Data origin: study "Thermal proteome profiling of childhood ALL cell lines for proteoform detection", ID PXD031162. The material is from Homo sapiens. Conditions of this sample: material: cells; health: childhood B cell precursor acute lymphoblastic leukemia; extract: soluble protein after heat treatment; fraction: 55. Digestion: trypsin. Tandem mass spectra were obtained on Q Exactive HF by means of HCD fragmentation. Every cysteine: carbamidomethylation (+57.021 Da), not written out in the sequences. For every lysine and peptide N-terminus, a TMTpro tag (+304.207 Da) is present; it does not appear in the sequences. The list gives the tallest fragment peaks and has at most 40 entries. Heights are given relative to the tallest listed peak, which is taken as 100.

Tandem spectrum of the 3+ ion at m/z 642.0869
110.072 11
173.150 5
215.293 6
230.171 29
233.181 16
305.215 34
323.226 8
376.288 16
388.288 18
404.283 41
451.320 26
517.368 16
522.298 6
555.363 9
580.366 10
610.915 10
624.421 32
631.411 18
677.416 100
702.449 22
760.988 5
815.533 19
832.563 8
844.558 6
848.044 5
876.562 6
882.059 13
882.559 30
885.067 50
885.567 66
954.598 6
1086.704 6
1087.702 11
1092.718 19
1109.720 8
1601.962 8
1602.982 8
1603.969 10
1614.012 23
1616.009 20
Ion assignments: 677.416 y3, 404.283 b1, 305.215 tag ion, 624.421 b6(2+), 451.320 y1, 702.449 b4, 815.533 b5, 631.411 b3, 517.368 b2, 376.288 a1, 580.366 y2, 555.363 y4(2+), 1109.720 y4, 760.988 y8(2+)
Assignment: VLNALKPEK
Confidence in the match: very high, 99%
PTMs: only the fixed ones
Calculated mass: 1923.2339 Da
Intensity explained: 47%
Bonds covered: 8 of 8
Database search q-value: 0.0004
Species: Homo sapiens
Observed mass: 1923.239 Da
Stretches of unproven order: none